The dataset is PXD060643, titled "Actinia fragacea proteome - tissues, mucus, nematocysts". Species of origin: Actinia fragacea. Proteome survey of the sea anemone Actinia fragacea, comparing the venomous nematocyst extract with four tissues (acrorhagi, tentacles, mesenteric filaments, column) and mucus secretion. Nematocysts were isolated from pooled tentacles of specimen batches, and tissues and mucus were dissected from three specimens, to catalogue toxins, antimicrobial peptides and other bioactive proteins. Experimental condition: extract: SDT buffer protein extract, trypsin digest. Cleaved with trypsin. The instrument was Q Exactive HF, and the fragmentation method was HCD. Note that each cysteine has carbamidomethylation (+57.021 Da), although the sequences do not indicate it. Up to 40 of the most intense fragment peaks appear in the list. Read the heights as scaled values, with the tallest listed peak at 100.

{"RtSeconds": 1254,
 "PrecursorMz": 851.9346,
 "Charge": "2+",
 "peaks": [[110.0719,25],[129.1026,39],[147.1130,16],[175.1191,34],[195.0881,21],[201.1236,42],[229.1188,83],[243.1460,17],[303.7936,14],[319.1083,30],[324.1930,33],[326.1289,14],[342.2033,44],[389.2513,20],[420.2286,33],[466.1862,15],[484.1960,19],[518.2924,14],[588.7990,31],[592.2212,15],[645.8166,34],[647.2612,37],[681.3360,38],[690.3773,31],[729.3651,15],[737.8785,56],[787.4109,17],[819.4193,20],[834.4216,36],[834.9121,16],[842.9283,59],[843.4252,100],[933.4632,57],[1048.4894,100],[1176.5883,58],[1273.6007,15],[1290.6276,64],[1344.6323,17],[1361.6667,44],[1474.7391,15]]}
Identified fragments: y1 at 175.1191; a2 at 201.1236; b2 at 229.1188; int. NK at 243.1460; b3-H2O at 324.1930; b3 at 342.2033; y3 at 389.2513; y4 at 518.2924; y10++ at 588.7990; y11++ at 645.8166; y12++ at 681.3360; y6 at 690.3773; y13-NH3++ at 729.3651; y13++ at 737.8785; y14++ at 787.4109; y7 at 819.4193; prec-H2O++ at 842.9283; prec-NH3++ at 843.4252; y8 at 933.4632; y9 at 1048.4894; y10 at 1176.5883; y11-NH3 at 1273.6007; y11 at 1290.6276; y12-NH3 at 1344.6323; y12 at 1361.6667; y13 at 1474.7391
Possible identities: {"EVLANKDNETAETIR": 0.99}
Calculated monoisotopic mass: 1701.8533 Da
Bonds covered: 12 of 14
Protein: Stress-70 protein, mitochondrial-like (LOC116296580, A0A6P8HYV7)
Protein positions: 560-574
Residues whose order the peaks leave open: T10-A11, T13-I14